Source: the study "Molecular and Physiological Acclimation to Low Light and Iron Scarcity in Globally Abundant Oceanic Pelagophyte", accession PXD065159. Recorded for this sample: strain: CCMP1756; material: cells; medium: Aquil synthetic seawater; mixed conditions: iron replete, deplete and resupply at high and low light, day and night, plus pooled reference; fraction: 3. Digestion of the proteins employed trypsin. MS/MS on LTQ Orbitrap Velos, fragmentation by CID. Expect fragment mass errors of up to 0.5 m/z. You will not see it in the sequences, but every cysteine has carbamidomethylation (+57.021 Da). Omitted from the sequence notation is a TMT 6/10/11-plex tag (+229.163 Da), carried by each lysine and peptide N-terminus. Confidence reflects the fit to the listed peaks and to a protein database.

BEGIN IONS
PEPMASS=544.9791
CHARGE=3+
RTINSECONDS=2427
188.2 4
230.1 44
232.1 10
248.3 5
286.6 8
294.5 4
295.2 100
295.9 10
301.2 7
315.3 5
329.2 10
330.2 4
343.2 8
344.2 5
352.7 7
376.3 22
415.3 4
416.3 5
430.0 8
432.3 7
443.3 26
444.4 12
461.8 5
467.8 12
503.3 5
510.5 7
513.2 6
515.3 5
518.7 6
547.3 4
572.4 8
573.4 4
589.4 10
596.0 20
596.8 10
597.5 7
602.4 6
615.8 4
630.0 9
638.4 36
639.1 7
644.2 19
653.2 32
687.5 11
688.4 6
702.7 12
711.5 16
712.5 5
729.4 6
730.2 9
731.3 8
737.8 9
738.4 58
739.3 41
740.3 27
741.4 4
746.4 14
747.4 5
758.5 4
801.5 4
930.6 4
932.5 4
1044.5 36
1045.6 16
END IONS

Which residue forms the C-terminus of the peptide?
That is lysine (K).

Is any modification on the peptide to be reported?
No, none to report.

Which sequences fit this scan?
VNPGNFADGRK
Confidence: confident, 99%

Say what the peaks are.
295.2 -> y3^2+; 301.2 -> a1; 329.2 -> b1; 352.7 -> y4^2+; 376.3 -> y1; 415.3 -> a2; 430.0 -> b6^2+; 443.3 -> b2; 461.8 -> y6^2+; 518.7 -> y7^2+; 547.3 -> y8^2+; 572.4 -> y3-NH3; 573.4 -> y3-NH3 iso1; 589.4 -> y3; 596.0 -> y9^2+; 597.5 -> b4; 653.2 -> y10^2+; 711.5 -> b5; 712.5 -> b5 iso1; 1044.5 -> b8; 1045.6 -> b8 iso1

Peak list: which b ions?
b1, b2, b4, b5, b6 and b8.

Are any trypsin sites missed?
1, on the C-terminal side of R10.